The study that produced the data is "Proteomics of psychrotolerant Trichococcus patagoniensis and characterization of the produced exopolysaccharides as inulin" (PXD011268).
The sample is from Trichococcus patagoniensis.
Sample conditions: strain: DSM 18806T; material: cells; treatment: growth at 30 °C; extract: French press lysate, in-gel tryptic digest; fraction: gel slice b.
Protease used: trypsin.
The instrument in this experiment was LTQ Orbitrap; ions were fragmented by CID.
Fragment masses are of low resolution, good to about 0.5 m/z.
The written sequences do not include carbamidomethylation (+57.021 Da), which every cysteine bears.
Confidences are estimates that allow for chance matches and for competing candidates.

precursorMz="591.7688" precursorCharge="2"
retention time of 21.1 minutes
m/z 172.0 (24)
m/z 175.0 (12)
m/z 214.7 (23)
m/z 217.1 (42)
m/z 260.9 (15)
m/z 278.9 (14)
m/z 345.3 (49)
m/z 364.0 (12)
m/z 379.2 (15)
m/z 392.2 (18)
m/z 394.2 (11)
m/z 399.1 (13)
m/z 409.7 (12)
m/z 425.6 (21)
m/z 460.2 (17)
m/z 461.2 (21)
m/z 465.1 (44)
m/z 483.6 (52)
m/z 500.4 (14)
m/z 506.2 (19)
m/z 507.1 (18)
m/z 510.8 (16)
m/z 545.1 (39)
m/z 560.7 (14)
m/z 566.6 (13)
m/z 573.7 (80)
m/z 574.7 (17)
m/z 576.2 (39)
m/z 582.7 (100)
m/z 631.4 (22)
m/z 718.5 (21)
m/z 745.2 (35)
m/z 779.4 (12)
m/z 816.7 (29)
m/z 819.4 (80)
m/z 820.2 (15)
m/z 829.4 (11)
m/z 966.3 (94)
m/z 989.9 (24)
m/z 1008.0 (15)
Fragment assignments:
y1	175.0
b2	217.1
y3	345.3
b3	364.0
y4	460.2
b4	465.1
y8++	483.6
b5-H2O	576.2
precursor-H2O++	582.7
y6	718.5
y7	819.4
y8	966.3
Ranked matches:
1. TDFTEEDGIR	near certain
Modifications: none; Monoisotopic mass: 1181.5200 Da; Error: +2.5 ppm; Cleavages seen: 6 of 9; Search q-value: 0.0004; Taxon: Trichococcus patagoniensis; Neutral mass: 1181.523 Da